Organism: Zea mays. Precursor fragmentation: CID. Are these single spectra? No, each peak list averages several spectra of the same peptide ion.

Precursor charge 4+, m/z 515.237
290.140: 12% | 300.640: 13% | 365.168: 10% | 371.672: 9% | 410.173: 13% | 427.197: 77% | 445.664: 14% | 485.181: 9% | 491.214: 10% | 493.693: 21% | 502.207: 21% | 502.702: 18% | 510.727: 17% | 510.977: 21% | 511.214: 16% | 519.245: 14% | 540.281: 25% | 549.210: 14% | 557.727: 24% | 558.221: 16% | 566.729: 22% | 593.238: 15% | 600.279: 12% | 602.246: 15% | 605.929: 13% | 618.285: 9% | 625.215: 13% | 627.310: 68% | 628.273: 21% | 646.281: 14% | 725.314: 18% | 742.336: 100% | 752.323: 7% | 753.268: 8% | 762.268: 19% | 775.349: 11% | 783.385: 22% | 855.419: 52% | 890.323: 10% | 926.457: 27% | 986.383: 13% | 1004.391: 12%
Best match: EIHEHENDQALDSLHDR
Probability: 0.99
Other candidates: none close
Elemental formula: C84H128N28O33
Bonds covered: 10 of 16
Assigned peaks:
290.140: 12% [y2] | 300.640: 13% [none] | 365.168: 10% [none] | 371.672: 9% [y6^2+] | 410.173: 13% [y3-NH3] | 427.197: 77% [y3] | 445.664: 14% [none] | 485.181: 9% [none] | 491.214: 10% [b4-H2O] | 493.693: 21% [b8-H2O^2+] | 502.207: 21% [none] | 502.702: 18% [b8^2+] | 510.727: 17% [precursor-H2O^4+] | 510.977: 21% [precursor-NH3^4+] | 511.214: 16% [none] | 519.245: 14% [y9-NH3^2+] | 540.281: 25% [y4] | 549.210: 14% [none] | 557.727: 24% [b9-H2O^2+] | 558.221: 16% [b9-H2O^2+ isotope] | 566.729: 22% [b9^2+] | 593.238: 15% [b10-H2O^2+] | 600.279: 12% [none] | 602.246: 15% [b10^2+] | 605.929: 13% [y15^3+] | 618.285: 9% [a5] | 625.215: 13% [none] | 627.310: 68% [y5] | 628.273: 21% [b5-H2O] | 646.281: 14% [b5] | 725.314: 18% [y6-NH3] | 742.336: 100% [y6] | 752.323: 7% [none] | 753.268: 8% [none] | 762.268: 19% [none] | 775.349: 11% [none] | 783.385: 22% [none] | 855.419: 52% [y7] | 890.323: 10% [none] | 926.457: 27% [y8] | 986.383: 13% [b8-H2O] | 1004.391: 12% [b8]